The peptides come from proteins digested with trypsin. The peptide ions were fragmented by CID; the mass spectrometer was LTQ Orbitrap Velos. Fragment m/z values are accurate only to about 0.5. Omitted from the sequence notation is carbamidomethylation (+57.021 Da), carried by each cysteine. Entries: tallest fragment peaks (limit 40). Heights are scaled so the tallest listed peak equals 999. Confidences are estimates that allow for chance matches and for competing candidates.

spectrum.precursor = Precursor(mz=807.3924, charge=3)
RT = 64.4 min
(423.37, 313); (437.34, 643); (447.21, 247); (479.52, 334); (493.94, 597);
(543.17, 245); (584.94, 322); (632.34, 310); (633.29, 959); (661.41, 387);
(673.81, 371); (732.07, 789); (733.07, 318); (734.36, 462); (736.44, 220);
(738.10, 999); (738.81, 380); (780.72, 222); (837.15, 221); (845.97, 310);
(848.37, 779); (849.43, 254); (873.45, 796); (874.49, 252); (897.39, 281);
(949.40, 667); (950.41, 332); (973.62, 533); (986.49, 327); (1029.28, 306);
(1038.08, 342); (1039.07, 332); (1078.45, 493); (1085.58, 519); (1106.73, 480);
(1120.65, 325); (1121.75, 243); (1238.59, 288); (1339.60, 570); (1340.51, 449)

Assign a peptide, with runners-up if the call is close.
{"VLHEAEGHIVTCETNTGEVYR[Label:13C(6)]": "99%"}

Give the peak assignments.
b8++: 437.34
b9++: 493.94
b10++: 543.17
b12++: 673.81
b7+: 736.44
b13++: 738.81
b15-H2O++: 837.15
b15++: 845.97
b8+: 873.45
b8+ isotope: 874.49
b9+: 986.49
b10+: 1085.58
b20++: 1120.65

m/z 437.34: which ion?
mz=437.34; ion=b8++; description=the first 8 residues (VLHEAEGH), charge 2+

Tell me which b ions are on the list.
b7, b8, b9, b10, b12, b13, b15 and b20.

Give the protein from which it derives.
Small nuclear ribonucleoprotein Sm D3 (SNRPD3, P62318), residues 9 to 29.